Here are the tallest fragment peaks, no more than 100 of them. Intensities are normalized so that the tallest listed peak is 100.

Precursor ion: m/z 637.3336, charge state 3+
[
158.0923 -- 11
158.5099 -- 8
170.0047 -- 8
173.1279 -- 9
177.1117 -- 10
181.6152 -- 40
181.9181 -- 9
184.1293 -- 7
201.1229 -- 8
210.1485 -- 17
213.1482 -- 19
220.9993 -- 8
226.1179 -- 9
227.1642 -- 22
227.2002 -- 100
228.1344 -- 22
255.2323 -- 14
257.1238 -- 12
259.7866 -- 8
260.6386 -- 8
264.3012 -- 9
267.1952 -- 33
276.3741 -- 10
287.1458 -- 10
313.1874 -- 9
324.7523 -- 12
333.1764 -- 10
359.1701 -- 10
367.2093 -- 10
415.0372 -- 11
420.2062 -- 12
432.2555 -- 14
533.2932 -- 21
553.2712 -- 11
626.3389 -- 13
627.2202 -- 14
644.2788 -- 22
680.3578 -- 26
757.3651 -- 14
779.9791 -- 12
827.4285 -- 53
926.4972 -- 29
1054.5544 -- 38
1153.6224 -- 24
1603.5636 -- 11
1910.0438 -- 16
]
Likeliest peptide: NAALNC[Carbamidomethyl]IVQVFFLSGEK [confident, 99%]
Molecular formula: C86H136N22O25S
Calculated monoisotopic mass: 1908.9768 Da
Error: +1.2 ppm
Intensity explained: 34%
Bond coverage: 10 of 16
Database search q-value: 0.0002
Observed mass: 1908.979 Da
Stretches of unproven order: N1-A3, L4-C6, G15-K17
Fragment ions: 333.1764: y3 +GEK, 420.2062: y4 +S, 533.2932: y5 +L, 680.3578: y6 +F, 827.4285: y7 +F, 926.4972: y8 +V, 1054.5544: y9 +Q, 1153.6224: y10 +V, 257.1238: b3 +NAA, 644.2788: b6 +LNC[Carbamidomethyl], 757.3651: b7 +I, 158.0923: a2

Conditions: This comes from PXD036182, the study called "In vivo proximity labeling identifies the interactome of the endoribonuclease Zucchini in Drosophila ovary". Sample species: Drosophila melanogaster. Conditions of this sample: material: ovary; extract: streptavidin-enriched biotinylated peptides. The protease used was trypsin. Mass spectrometer Orbitrap Eclipse, fragmentation HCD.